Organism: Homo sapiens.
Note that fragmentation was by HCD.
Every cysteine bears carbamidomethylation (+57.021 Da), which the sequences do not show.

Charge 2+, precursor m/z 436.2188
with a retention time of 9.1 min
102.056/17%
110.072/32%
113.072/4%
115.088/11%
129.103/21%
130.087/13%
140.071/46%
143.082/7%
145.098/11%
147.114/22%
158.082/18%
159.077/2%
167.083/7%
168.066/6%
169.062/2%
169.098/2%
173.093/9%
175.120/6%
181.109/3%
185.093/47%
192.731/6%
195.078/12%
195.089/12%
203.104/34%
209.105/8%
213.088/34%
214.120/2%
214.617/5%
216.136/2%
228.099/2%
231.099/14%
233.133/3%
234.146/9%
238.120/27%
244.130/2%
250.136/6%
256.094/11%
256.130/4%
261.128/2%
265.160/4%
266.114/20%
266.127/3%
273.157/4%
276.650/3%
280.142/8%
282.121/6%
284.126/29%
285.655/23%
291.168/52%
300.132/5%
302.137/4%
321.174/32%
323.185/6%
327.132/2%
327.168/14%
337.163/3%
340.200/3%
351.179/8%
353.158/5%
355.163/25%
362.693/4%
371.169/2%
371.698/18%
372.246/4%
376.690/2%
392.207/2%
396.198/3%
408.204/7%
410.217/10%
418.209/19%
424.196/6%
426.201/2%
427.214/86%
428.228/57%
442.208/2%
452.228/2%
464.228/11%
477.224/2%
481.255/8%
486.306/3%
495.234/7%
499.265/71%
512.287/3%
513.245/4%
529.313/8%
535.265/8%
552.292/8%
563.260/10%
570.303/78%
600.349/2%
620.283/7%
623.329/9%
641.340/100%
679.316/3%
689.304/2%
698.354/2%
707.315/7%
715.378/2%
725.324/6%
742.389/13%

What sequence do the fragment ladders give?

Precursor m/z 436.2188 at 2+ works out to 870.423 Da neutral mass.

y ions read from the C-terminal end; the starting point is water plus a proton (19.018):
y1 147.114: +128.096 = K
y2 234.146: +87.032 = S
y3 291.168: +57.022 = G
y4 428.228: +137.060 = H
y5 499.265: +71.037 = A
y6 570.303: +71.038 = A
y7 641.340: +71.037 = A
y8 742.389: +101.049 = T
From the final y ion to the full peptide (MH+): 129.04 = E

The b series is read from the N-terminus and starts from a proton (1.007):
b2 231.099: +230.092 = a gap that fits E + T, or M + V (order open)
b3 302.137: +71.038 = A
b 725.324: +423.187 = a stretch of undetermined residues
MH+ minus water minus the last b ion: 128.10 = K

Peptide match ETAAAHGSK; calc. mass 870.420 Da.

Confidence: almost certain, 99%
Fragment assignments: 102.06 (a1), 110.07 (imm(H)), 115.09 (int AA-CO), 129.10 (y1-H2O), 130.09 (y1-NH3), 143.08 (int AA), 145.10 (int TA-CO), 147.11 (y1), 173.09 (int TA), 181.11 (int AH-CO), 195.09 (int HG), 203.10 (a2), 209.11 (int AH), 213.09 (b2-H2O), 214.12 (int AAA), 214.62 (y4++), 216.14 (y2-H2O), 231.10 (b2), 234.15 (y2), 244.13 (int TAA), 250.14 (y5++), 266.13 (int AHG), 273.16 (y3-H2O), 276.65 (y6-H2O++), 280.14 (int AAH), 282.12 (int HGS), 284.13 (b3-H2O), 285.66 (y6++), 291.17 (y3), 302.14 (b3), 321.17 (y7++), 337.16 (int AAHG), 351.18 (int AAAH), 353.16 (int AHGS), 355.16 (b4-H2O), 362.69 (y8-H2O++), 371.70 (y8++), 410.22 (y4-H2O), 426.20 (b5-H2O), 427.21 (p-H2O++), 428.23 (y4), 481.26 (y5-H2O), 499.27 (y5), 552.29 (y6-H2O), 563.26 (b6-H2O), 570.30 (y6), 620.28 (b7-H2O), 623.33 (y7-H2O), 641.34 (y7), 707.32 (b8-H2O), 725.32 (b8), 742.39 (y8)